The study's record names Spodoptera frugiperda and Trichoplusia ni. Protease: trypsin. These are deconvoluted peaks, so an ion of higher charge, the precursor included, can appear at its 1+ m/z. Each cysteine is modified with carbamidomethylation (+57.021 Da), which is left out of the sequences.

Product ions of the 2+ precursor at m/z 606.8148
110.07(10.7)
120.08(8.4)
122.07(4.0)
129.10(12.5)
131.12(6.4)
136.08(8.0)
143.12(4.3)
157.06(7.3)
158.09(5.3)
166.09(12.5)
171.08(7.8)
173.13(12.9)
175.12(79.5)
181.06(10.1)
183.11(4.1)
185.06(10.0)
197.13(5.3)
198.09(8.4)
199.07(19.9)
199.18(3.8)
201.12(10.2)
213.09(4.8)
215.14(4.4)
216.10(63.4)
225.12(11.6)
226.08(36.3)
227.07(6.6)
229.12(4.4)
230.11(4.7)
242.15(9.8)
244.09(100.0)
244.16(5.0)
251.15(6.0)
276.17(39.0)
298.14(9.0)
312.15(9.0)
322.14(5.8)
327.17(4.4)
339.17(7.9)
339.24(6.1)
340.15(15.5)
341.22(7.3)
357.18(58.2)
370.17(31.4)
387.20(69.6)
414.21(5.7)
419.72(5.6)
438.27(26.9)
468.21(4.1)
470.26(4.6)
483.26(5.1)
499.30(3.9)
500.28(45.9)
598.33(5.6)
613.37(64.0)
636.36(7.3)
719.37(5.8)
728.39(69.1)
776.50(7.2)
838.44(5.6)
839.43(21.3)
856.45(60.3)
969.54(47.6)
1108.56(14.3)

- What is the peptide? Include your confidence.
  NELQDILPDR (confidence 99%)

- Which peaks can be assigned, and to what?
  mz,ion
158.09,y1-NH3
175.12,y1
201.12,int. DI-CO
213.09,int. PD
216.10,a2
226.08,b2-H2O
227.07,b2-NH3
229.12,int. DI
242.15,int. LQ
244.09,b2
339.17,b3-H2O
340.15,b3-NH3
357.18,b3
370.17,y3-NH3
387.20,y3
419.72,y7-H2O 2+
468.21,b4-NH3
470.26,int. LQDI
483.26,y4-NH3
500.28,y4
613.37,y5
728.39,y6
838.44,y7-H2O
839.43,y7-NH3
856.45,y7
969.54,y8

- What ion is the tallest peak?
  The ion observed at m/z 244.09 is b2. It represents the first 2 residues (NE), charge 1+.

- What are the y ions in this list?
  y1, y3, y4, y5, y6, y7 and y8.

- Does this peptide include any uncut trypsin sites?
  None present.

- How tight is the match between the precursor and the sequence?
  +0.4 ppm, based on a calculated m/z of 606.8146.